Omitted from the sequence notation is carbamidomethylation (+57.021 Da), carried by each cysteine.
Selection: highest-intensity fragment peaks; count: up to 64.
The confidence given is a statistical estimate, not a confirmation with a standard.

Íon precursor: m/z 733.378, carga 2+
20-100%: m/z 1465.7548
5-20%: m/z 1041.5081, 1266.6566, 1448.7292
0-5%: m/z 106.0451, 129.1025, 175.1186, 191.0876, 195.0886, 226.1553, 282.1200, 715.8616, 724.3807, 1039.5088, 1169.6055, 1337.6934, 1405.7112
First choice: GHSKPEREEQLR
Probability correct: 0.90
PTMs: none; Chemical formula: C60H100N22O21; Species: Streptomyces rimosus
Peaks accounted for: 175.1186 is y1+ | 195.0886 is b2+ | 282.1200 is b3+ | 724.3807 is precursor-H2O++ | 1039.5088 is y8-NH3+ | 1465.7548 is precursor+

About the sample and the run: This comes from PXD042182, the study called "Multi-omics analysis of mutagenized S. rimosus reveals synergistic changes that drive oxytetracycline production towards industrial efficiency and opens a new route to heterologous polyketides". The material is from Streptomyces rimosus subsp. rimosus. Recorded for this sample: material: cells. Enzymatic digestion was performed using trypsin. MS used: Q Exactive HF. Processing: isotope clusters collapsed and converted to charge 1; other peaks left as measured.